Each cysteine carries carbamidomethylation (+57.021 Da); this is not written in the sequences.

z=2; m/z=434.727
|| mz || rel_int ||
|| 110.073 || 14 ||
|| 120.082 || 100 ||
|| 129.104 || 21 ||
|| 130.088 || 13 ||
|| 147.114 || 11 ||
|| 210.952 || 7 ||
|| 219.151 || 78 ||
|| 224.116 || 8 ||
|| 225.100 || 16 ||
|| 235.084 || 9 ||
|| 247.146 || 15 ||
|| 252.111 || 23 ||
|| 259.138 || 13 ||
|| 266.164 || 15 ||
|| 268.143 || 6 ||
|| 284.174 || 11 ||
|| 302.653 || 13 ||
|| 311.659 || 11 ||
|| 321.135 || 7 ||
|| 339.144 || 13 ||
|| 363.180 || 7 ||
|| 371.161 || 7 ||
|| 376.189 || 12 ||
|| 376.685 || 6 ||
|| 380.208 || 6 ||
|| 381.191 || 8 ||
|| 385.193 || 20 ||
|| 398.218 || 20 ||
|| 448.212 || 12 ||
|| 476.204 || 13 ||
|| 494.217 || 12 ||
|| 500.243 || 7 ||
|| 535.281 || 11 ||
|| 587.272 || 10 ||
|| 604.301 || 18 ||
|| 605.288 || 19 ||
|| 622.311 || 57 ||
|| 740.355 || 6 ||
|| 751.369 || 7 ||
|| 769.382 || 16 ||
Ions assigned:
y1+: 147.114
y2+: 284.174
y3+: 398.218
y4+: 535.281
y4++: 268.143
y5+: 622.311
y5++: 311.659
y6+: 769.382
y6++: 385.193
b2+: 247.146
y1-H2O+: 129.104
y1-NH3+: 130.088
y2-H2O+: 266.164
y3-H2O+: 380.208
y3-NH3+: 381.191
y5-H2O+: 604.301
y5-NH3+: 605.288
y5-H2O++: 302.653
y6-H2O+: 751.369
y6-H2O++: 376.189
a2+: 219.151
HN-CO internal: 224.116
SH internal: 225.100
HN internal: 252.111
SHN-H2O internal: 321.135
SHN internal: 339.144
SHNH internal: 476.204
imm H: 110.073
imm F: 120.082
Best hit: VFSHNHK (confidence 0.99)
Modifications: none | Elemental formula: C39H57N13O10 | Calculated mass: 867.4351 Da | Bonds covered: 6 of 6 | From protein: Aldehyde dehydrogenase family 3 member A2 (ALDH3A2, P51648) | Neutral mass: 867.439 Da | Residues whose order the peaks leave open: none

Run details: The sample was prepared from Homo sapiens. Method used for fragmentation: HCD.